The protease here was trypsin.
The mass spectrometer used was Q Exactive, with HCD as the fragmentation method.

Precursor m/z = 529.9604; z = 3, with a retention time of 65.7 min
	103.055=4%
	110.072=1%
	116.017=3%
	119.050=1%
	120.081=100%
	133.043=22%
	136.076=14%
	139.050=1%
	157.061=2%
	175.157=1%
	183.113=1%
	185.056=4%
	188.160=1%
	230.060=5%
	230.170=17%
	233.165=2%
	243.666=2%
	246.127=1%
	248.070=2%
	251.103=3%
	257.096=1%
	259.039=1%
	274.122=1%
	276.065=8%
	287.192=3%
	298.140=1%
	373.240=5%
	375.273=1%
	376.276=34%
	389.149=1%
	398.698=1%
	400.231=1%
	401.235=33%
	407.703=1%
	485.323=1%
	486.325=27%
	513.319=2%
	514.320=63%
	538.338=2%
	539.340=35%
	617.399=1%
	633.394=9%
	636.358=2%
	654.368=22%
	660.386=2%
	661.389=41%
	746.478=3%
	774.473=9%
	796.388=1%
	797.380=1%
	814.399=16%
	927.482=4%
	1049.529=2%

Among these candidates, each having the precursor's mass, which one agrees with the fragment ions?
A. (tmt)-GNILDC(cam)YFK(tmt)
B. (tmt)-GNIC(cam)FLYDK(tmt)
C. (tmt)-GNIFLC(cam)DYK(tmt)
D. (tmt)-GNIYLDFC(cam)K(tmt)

The answer is C, (tmt)-GNIFLC(cam)DYK(tmt). b and y ions matched in the spectrum: 4 for A, 5 for B, 12 for C and 4 for D.

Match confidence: firm
Fragment assignments: 120.08 (Imm-F) | 133.04 (Imm-C(cam)) | 136.08 (Imm-Y) | 230.17 (cleaved tag) | 246.13 (internal LC(cam)-CO) | 248.07 (internal C(cam)D-CO) | 274.12 (internal LC(cam)) | 276.07 (internal C(cam)D) | 287.19 (b(1)) | 373.24 (a(2)) | 376.28 (y(1)) | 389.15 (internal LC(cam)D) | 398.70 (y(4)-H2O 2+) | 401.24 (b(2)) | 407.70 (y(4) 2+) | 486.33 (a(3)) | 514.32 (b(3)) | 539.34 (y(2)) | 633.39 (a(4)) | 636.36 (y(3)-H2O) | 654.37 (y(3)) | 661.39 (b(4)) | 746.48 (a(5)) | 774.47 (b(5)) | 796.39 (y(4)-H2O) | 814.40 (y(4)) | 927.48 (y(5)) | 1049.53 (b(7))